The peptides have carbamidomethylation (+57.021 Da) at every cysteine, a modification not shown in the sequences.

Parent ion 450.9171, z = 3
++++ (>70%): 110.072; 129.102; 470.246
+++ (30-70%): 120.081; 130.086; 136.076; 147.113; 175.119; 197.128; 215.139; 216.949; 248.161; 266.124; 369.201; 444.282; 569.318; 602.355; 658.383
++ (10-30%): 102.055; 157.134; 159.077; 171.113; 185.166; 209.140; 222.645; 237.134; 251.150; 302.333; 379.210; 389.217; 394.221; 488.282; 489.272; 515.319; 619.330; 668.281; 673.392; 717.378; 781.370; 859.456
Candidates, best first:
#1 LGAHLGEASAPVTK | firm, 99%
Modifications: none
Error: -0.6 ppm
Explained intensity: 44%
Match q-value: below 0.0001
Neutral mass: 1349.729 Da
Residues the ladder does not order: A3-H4, G6-E7, P11-V12
Ions assigned: 102.055 is Imm-E | 110.072 is Imm-H | 129.102 is y1-H2O+ | 130.086 is y1-NH3+ | 147.113 is y1+ | 171.113 is b2+ | 222.645 is y4++ | 248.161 is y2+ | 266.124 is int GAH | 379.210 is b4+ | 444.282 is y4+ | 515.319 is y5+ | 602.355 is y6+ | 619.330 is y13++ | 673.392 is y7+ | 859.456 is y9+

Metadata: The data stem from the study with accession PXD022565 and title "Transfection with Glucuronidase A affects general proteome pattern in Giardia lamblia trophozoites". Source species: Giardia duodenalis assemblage B. Protease used: trypsin. Mass spectrometer Q Exactive HF, fragmentation HCD.